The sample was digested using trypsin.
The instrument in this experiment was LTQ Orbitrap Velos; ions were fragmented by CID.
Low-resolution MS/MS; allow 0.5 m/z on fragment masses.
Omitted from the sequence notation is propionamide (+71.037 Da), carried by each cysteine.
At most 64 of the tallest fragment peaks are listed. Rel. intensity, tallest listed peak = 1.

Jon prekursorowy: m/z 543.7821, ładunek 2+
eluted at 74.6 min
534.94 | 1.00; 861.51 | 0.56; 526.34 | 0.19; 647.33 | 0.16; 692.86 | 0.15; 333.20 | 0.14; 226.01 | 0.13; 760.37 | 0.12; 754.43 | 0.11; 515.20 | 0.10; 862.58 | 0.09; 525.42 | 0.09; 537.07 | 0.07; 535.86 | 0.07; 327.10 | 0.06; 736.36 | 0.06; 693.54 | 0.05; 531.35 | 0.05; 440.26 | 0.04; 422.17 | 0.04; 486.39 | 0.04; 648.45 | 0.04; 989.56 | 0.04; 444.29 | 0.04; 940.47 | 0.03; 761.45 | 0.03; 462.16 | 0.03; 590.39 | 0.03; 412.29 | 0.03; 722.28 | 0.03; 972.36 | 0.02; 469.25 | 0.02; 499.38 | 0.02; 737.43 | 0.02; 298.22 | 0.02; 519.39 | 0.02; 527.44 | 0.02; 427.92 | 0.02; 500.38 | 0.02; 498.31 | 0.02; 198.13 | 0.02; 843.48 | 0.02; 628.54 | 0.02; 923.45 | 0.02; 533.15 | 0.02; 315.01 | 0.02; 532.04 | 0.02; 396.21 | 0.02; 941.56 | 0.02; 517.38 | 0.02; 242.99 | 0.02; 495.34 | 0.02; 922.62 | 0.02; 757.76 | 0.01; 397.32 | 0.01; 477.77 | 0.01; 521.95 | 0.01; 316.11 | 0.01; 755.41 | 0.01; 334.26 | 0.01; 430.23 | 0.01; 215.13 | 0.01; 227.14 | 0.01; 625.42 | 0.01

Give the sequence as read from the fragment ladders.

The precursor at m/z 543.7821 with charge 2+ has a neutral mass of 1085.550 Da.

y series, reading in from the C-terminus, initial value water plus a proton (19.018):
y2 333.20: +314.18 = possibly K/Q + W
y3 462.16: +128.96 = E
y4 590.39: +128.23 = K/Q
y5 647.33: +56.94 = G
y6 760.37: +113.04 = L/I
y7 861.51: +101.14 = T
y8 989.56: +128.05 = K/Q
Remainder from the last y ion to MH+: 97.00 = P

b ions: N-terminus first, starting mass one proton (1.007):
b2 226.01: +225.00 = possibly K/Q + P
b3 327.10: +101.09 = T
b4 440.26: +113.16 = L/I
b 754.43: +314.17 = possibly K/Q + W
b 940.47: +186.04 = W
Last b -> MH+ - H2O (whole peptide): 128.08 = K/Q

PQTIGQEWK, calculated mass 1085.551 Da, is the peptide that was matched. These steps cannot tell L from I or K from Q.

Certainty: 99%
Peak annotations: 226.01 -> b(2), 327.10 -> b(3), 333.20 -> y(2), 412.29 -> a(4), 440.26 -> b(4), 444.29 -> y(3)-18, 462.16 -> y(3), 469.25 -> a(5), 534.94 -> p-18^2, 590.39 -> y(4), 647.33 -> y(5), 648.45 -> y(5) 13C, 736.36 -> b(7)-18, 754.43 -> b(7), 755.41 -> b(7) 13C, 760.37 -> y(6), 761.45 -> y(6) 13C, 861.51 -> y(7), 862.58 -> y(7) 13C, 940.47 -> b(8), 941.56 -> b(8) 13C, 989.56 -> y(8)